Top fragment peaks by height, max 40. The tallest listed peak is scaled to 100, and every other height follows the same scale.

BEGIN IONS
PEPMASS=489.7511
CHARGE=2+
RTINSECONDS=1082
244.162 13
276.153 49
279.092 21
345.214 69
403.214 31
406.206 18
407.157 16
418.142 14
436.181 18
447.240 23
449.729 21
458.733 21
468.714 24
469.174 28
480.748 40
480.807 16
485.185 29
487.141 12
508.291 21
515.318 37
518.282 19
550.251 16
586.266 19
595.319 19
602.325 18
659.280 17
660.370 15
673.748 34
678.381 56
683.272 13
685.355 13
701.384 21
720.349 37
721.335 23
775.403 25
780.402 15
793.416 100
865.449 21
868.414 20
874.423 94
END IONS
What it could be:
1) NADYGLTPK (very strong)
PTMs: none | Chemical formula: C43H67N11O15 | Precursor error: +6.0 ppm | Backbone bonds with an ion: 5 of 8 | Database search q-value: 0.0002 | Observed mass: 977.488 Da
Labelled peaks:
244.162 → y2 +PK
345.214 → y3 +T
515.318 → y5 +GL
678.381 → y6 +Y
793.416 → y7 +D
660.370 → y6-H2O
775.403 → y7-H2O
480.748 → precursor-H2O 2+
407.157 → ADYG internal

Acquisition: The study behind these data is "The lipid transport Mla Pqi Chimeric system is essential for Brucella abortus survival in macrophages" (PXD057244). The material is from Brucella abortus. The study characterises Mpc, a lipid transport complex with homology to the Mla and Pqi systems, in Brucella abortus, looking at its roles in envelope stress tolerance, macrophage survival and outer membrane vesicle lipid composition. This proteomics dataset is a Strep-tag pull-down of MpcA from a strain carrying chromosomal MpcA-StrepTag, used to identify its interaction partners. The sample: material: cell lysate; extract: Strep-tag affinity pull-down of MpcA (MagStrep XT beads). The proteins had been digested by trypsin. The peptides were measured on timsTOF Pro.